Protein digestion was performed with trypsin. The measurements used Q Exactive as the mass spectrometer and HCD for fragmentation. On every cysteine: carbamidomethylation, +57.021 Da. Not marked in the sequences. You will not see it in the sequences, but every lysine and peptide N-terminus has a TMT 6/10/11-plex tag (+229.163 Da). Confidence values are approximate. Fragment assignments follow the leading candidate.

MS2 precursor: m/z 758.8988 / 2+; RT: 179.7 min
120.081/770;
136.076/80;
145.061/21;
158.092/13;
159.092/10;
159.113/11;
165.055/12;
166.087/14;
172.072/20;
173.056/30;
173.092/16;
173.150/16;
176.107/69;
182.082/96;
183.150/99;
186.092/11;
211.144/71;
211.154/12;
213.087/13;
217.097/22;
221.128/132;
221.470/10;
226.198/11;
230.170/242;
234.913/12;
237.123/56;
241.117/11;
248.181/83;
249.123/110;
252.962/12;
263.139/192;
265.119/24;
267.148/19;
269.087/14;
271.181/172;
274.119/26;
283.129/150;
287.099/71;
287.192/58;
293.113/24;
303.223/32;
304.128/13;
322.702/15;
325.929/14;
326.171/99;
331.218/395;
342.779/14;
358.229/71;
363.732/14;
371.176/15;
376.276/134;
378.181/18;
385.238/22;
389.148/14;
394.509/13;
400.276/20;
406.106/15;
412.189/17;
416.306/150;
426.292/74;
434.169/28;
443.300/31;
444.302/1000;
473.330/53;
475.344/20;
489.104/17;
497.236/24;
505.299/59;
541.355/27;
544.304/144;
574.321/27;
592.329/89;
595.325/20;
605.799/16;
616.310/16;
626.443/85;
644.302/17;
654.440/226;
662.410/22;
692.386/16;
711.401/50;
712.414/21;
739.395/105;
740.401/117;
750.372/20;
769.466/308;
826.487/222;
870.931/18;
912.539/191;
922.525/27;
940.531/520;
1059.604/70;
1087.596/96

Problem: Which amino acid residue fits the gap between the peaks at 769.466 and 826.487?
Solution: The gap equals 57.021 and corresponds to glycine (G), which has a residue mass of 57.021.

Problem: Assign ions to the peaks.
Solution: 120.081 [immonium F] | 136.076 [immonium Y] | 145.061 [internal-DG-CO] | 172.072 [internal-GN] | 173.056 [internal-DG] | 182.082 [y(1)] | 183.150 [internal-IP-CO] | 211.144 [internal-IP] | 221.128 [internal-FT-CO] | 230.170 [intact tag] | 249.123 [internal-FT] | 265.119 [y(2)-H2O] | 283.129 [y(2)] | 287.099 [internal-DGN] | 303.223 [a(1)] | 326.171 [internal-PID] | 331.218 [b(1)] | 412.189 [y(3)-H2O] | 416.306 [a(2)] | 426.292 [b(2)-H2O] | 434.169 [internal-DGNF] | 444.302 [b(2)] | 497.236 [internal-PIDGN] | 541.355 [b(3)] | 626.443 [a(4)] | 644.302 [internal-PIDGNF] | 654.440 [b(4)] | 769.466 [b(5)] | 826.487 [b(6)] | 912.539 [a(7)] | 922.525 [b(7)-H2O] | 940.531 [b(7)] | 1059.604 [a(8)] | 1087.596 [b(8)]

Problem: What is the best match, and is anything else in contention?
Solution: TIPIDGNFFTY
Reliability: 99%

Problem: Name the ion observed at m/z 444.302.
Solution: The peak at m/z 444.302 is assigned to b(2), which represents the first 2 residues (TI), charge 1+.

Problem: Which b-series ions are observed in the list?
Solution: b1, b2, b3, b4, b5, b6, b7 and b8.